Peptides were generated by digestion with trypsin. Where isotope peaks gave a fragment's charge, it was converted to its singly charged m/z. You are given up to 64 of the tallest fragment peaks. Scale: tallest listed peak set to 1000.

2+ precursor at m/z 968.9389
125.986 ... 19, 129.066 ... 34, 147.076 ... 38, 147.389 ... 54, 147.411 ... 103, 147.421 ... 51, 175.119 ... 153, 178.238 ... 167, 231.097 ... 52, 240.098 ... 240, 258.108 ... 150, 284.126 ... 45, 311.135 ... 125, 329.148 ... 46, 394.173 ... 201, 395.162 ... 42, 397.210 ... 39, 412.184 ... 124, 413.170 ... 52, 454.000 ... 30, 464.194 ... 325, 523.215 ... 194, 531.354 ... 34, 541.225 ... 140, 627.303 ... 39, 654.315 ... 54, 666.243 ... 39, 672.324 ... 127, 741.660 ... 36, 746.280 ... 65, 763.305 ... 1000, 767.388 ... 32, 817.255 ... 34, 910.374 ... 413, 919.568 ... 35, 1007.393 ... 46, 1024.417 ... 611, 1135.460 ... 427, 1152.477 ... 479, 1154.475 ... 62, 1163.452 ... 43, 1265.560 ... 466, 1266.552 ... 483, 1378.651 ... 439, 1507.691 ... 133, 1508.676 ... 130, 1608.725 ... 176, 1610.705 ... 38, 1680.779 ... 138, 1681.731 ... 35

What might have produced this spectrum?
  EQATELLQNFPSDC(+57.02)ER (very high)

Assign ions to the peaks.
mz,ion
175.119,y1+
231.097,int TE
240.098,b2-H2O+
258.108,b2+
311.135,b3-H2O+
329.148,b3+
412.184,b4-H2O+
413.170,b4-NH3+
464.194,y3+
541.225,b5-H2O+
654.315,b6-H2O+
672.324,b6+
746.280,y6-NH3+
763.305,y6+
767.388,b7-H2O+
910.374,y7+
1007.393,y8-NH3+
1024.417,y8+
1135.460,y9-NH3+
1152.477,y9+
1265.560,y10+
1378.651,y11+
1507.691,y12+
1608.725,y13+